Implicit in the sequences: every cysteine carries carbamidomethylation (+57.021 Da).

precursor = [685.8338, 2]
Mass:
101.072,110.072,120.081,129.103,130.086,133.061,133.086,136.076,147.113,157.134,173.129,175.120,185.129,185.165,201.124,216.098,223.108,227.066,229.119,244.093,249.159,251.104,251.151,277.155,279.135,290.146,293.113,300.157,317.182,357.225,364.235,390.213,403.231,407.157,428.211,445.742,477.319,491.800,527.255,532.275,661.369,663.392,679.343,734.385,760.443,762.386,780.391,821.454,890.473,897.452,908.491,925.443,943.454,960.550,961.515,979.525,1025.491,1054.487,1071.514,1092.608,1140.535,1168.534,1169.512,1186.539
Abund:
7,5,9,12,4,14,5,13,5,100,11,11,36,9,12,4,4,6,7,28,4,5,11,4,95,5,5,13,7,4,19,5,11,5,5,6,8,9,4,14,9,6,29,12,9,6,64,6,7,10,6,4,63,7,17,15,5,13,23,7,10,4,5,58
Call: AIDQYTFELS[+27.9949]R
Estimated probability: 90%
Molecular formula: C61H91N15O21
Theoretical neutral mass: 1369.6514 Da
Share of listed intensity explained: 59%
Marked peaks: 101.07 = imm Q | 120.08 = imm F | 136.08 = imm Y | 157.13 = a2 | 175.12 = y1 | 185.13 = b2 | 201.12 = ID-CO internal | 216.10 = DQ-CO internal | 229.12 = ID internal | 244.09 = DQ internal | 290.15 = y2 | 300.16 = b3 | 403.23 = y3 | 407.16 = DQY internal | 428.21 = b4 | 527.26 = y8-H2O++ | 532.28 = y4 | 679.34 = y5 | 762.39 = y6-H2O | 780.39 = y6 | 925.44 = y7-H2O | 943.45 = y7 | 1054.49 = y8-NH3 | 1071.51 = y8 | 1168.53 = y9-H2O | 1169.51 = y9-NH3 | 1186.54 = y9

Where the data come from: The sample was obtained from Ursus arctos arctos. Conditions of this sample: material: blood plasma (EDTA); extract: 50K MWCO filter permeate. Enzyme: trypsin. Acquisition: HCD on Q Exactive HF.